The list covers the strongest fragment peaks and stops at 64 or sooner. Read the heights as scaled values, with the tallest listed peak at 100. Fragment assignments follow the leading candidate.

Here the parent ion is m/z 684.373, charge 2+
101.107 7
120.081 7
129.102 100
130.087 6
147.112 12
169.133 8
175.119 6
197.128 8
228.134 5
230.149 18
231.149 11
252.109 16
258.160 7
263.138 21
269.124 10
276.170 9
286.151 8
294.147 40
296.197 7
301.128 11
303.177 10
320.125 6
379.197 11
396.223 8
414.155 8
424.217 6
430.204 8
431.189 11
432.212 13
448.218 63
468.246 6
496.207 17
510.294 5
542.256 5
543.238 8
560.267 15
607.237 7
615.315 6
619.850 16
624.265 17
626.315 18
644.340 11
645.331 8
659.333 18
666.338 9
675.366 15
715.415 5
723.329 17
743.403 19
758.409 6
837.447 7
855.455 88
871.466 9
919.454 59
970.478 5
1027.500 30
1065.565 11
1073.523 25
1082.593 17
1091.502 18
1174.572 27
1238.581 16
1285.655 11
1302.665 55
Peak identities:
mz,ion
175.119,y(1)
258.160,a(2)
269.124,b(2)-NH3
286.151,b(2)
303.177,y(2)
432.212,y(3)
619.850,y(11)++
645.331,y(6)
675.366,precursor-H2O++
758.409,y(7)
837.447,b(8)
1065.565,b(10)
1082.593,y(10)
Proposed sequence: ERPVQLGGVEQR
Confidence: strong, 90%
Modifications: none | Explained intensity: 13% | Precursor neutral mass: 1366.731 Da | Order not fixed by the main ion series: P3-Q5

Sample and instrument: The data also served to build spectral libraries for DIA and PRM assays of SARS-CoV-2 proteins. Cleaved with trypsin. Measurements were performed with Orbitrap Fusion Lumos as the instrument.